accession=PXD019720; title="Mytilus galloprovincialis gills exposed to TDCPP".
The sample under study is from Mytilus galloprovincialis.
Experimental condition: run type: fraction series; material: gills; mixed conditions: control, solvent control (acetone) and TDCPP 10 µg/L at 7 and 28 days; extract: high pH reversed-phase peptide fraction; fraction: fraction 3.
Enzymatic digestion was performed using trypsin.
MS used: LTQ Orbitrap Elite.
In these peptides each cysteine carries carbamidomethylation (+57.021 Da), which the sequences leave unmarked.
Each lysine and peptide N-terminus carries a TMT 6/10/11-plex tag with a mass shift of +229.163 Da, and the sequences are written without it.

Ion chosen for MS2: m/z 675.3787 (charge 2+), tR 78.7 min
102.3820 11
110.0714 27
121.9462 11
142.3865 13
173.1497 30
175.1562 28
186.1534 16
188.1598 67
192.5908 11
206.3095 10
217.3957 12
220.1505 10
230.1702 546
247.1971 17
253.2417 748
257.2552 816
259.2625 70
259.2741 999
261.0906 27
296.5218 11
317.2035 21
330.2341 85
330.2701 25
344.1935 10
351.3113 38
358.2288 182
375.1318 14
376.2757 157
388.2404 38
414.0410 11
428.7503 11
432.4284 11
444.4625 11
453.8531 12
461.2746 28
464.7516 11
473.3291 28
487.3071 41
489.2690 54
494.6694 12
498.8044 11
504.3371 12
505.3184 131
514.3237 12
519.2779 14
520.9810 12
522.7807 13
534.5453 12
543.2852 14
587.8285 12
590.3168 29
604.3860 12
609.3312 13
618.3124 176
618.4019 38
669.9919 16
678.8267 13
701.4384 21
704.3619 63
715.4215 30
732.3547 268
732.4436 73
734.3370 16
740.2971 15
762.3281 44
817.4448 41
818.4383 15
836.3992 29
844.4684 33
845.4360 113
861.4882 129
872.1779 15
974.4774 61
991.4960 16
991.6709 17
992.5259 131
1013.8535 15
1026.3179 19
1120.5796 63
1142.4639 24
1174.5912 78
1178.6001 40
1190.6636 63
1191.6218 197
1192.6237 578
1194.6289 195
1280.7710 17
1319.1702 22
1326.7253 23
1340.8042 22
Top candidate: QMENIEK
Certainty: confident, 99%
Formula: C52[13C]8H102N12[15N]2O18S | Theoretical neutral mass: 1348.7426 Da | Mass error: +0.2 ppm | Bonds covered: 6 of 6 | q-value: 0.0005 | Observed mass: 1348.743 Da | Order not fixed by the main ion series: none
Annotated peaks: y(1) at 376.2757, y(2) at 505.3184, y(3) at 618.4019, y(4) at 732.4436, y(5) at 861.4882, y(6) at 992.5259, b(1) at 358.2288, b(2) at 489.2690, b(3) at 618.3124, b(4) at 732.3547, b(5) at 845.4360, b(6) at 974.4774, y(2)-H2O at 487.3071, y(4)-NH3 at 715.4215, y(5)-NH3 at 844.4684, a(1) at 330.2341, a(2) at 461.2746, a(3) at 590.3168, a(4) at 704.3619, a(5) at 817.4448, internal-MEN at 375.1318, tag ion at 230.1702